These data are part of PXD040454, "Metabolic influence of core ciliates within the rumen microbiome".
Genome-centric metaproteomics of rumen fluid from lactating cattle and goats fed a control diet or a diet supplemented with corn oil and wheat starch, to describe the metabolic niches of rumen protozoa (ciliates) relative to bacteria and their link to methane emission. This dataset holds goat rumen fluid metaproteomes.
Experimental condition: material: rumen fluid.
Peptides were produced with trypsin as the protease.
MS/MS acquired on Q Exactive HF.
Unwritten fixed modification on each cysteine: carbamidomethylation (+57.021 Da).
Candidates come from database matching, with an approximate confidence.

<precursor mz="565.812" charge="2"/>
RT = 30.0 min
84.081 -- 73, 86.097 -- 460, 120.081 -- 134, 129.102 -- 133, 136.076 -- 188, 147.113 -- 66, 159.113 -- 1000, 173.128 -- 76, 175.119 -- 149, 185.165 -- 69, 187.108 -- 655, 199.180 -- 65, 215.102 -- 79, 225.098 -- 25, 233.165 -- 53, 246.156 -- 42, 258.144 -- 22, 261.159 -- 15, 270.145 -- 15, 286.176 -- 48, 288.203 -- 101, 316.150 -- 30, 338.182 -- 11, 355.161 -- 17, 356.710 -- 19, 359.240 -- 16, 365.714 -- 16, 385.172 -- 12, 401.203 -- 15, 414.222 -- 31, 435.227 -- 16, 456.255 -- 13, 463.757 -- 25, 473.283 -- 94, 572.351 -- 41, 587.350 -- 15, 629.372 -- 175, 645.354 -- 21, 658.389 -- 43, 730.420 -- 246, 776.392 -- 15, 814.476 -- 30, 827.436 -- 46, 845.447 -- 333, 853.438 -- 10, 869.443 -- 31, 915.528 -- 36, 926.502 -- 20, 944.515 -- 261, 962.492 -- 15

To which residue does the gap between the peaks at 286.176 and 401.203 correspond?
For a gap of 115.027, the match is aspartate (D), with residue mass 115.027.

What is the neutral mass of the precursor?
1129.609 Da, i.e. (m/z − 1.00728) × 2.

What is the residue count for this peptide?
11 residues.

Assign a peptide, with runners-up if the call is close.
SVVDTGVNLAR, very strong, 99%

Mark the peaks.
[(86.10, "imm(L/I)"), (159.11, "a2"), (175.12, "y1"), (187.11, "b2"), (215.10, "internal VD"), (246.16, "y2"), (258.14, "internal TGV"), (286.18, "b3"), (316.15, "internal VDT"), (356.71, "y7-H2O²⁺"), (359.24, "y3"), (365.71, "y7²⁺"), (401.20, "b4"), (414.22, "y8-H2O²⁺"), (456.26, "y4-NH3"), (463.76, "y9-H2O²⁺"), (473.28, "y4"), (572.35, "y5"), (629.37, "y6"), (730.42, "y7"), (827.44, "y8-H2O"), (845.45, "y8"), (926.50, "y9-H2O"), (944.52, "y9")]

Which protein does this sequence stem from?
Lipid-binding serum glycoprotein N-terminal domain-containing protein (LOC102170799, A0A452FIU2), residues 189 to 199; number of other genes with the same peptide: 1.

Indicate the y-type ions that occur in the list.
y1, y2, y3, y4, y5, y6, y7, y8 and y9.